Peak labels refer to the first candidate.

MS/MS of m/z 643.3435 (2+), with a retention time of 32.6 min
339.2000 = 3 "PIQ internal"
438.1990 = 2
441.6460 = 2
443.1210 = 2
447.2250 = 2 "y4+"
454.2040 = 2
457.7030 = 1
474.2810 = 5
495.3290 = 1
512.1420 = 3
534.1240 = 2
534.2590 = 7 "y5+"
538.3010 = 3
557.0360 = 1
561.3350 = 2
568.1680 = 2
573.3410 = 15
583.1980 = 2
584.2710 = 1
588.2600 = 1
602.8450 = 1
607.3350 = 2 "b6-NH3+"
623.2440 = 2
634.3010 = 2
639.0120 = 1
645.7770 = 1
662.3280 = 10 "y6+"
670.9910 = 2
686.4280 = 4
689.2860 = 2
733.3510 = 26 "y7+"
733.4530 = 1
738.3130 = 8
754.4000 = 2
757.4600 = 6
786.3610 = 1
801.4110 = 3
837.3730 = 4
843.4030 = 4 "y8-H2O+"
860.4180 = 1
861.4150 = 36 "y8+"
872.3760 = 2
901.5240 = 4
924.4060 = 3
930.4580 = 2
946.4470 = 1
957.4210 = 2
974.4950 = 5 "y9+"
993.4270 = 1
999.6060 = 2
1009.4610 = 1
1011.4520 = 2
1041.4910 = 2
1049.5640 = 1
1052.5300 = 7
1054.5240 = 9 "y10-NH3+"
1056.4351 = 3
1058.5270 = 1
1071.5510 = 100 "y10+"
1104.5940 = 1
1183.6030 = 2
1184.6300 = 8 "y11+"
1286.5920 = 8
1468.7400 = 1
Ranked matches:
1. TLPIQAQSQGSR (almost certain, 99%)
Modified residues: none; Formula: C53H92N18O19; Matched intensity: 61%; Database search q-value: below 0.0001; Species: Homo sapiens; Observed mass: 1284.672 Da

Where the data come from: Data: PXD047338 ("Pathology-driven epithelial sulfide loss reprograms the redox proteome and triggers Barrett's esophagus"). The sample material stems from Homo sapiens. Sample conditions: material: esophageal biopsy. Peptides were generated by digestion with trypsin. MS/MS acquired on timsTOF Pro 2.